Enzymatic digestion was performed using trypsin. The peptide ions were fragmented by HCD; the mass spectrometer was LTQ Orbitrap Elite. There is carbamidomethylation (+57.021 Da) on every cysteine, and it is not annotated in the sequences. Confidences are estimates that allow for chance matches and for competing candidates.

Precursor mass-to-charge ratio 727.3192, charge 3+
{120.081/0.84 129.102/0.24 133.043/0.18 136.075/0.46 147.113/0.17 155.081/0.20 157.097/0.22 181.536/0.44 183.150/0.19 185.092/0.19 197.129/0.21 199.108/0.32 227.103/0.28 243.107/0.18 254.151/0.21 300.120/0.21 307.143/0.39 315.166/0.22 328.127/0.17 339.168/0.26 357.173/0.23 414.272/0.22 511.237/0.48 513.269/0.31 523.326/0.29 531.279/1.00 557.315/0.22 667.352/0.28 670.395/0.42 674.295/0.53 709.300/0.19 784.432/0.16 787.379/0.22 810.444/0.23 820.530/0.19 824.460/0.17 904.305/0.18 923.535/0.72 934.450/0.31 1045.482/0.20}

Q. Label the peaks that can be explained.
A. imm(F) at 120.081, y1-H2O at 129.102, imm(C(cam)) at 133.043, imm(Y) at 136.075, y1 at 147.113, a2 at 157.097, b2 at 185.092, b3 at 300.120, y2 at 307.143, y4 at 511.237, y5 at 674.295, y6 at 787.379, b8 at 904.305, y7 at 934.450, y8-NH3 at 1045.482

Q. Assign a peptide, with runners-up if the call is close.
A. SPDDSCNQLTQFLYGFCK
Reliability: confident, 99%
Alternative assignments: none

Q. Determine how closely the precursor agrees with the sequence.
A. By calculation the m/z is 727.3190, which means an error of +0.3 ppm.

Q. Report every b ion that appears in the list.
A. b2, b3 and b8.